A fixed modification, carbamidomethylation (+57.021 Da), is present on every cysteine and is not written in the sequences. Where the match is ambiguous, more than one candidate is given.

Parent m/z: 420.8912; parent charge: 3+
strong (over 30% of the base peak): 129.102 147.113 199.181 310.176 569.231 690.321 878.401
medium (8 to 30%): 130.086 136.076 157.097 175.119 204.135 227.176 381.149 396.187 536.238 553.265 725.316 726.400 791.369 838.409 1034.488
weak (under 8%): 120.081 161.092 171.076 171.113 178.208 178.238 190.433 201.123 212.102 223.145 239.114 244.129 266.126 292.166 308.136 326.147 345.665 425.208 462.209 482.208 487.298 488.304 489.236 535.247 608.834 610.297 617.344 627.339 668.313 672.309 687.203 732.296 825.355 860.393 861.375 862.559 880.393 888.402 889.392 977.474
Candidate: LLGVSTHQDYK
Conf.: 0.99
Molecular formula: C56H89N15O18; Monoisotopic mass: 1259.6510 Da; Precursor mass error: +0.6 ppm; Observed mass: 1259.652 Da; Stretches of unproven order: none
Fragment matches: y7 (878.401) | y2 (310.176) | y1-18 (129.102) | a2 (199.181) | y1 (147.113) | y5 (690.321) | y9 (1034.488) | y6 (791.369) | y4 (553.265) | internal HQD (381.149) | internal GV (157.097) | y1-17 (130.086) | immonium Y (136.076) | b2 (227.176) | y4-17 (536.238) | y6^2+ (396.187) | internal STH (326.147) | internal HQ (266.126) | y4-18 (535.247) | y5^2+ (345.665) | y3 (425.208) | y7-18 (860.393) | y7-17 (861.375) | y8 (977.474) | internal LG (171.113) | internal TH (239.114) | y8^2+ (489.236) | internal STH-18 (308.136) | y2-18 (292.166) | internal GVS (244.129) | y5-18 (672.309)

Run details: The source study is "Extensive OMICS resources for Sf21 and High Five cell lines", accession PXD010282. The study covers Spodoptera frugiperda and Trichoplusia ni. The sample: strain: High Five; material: cells; extract: tryptic peptides, high pH reversed-phase prefractionated; method: MaxQuant Andromeda peak list, HCD FTMS. Proteolysis: trypsin. Charge deconvolution was applied to those fragments whose charge was readable.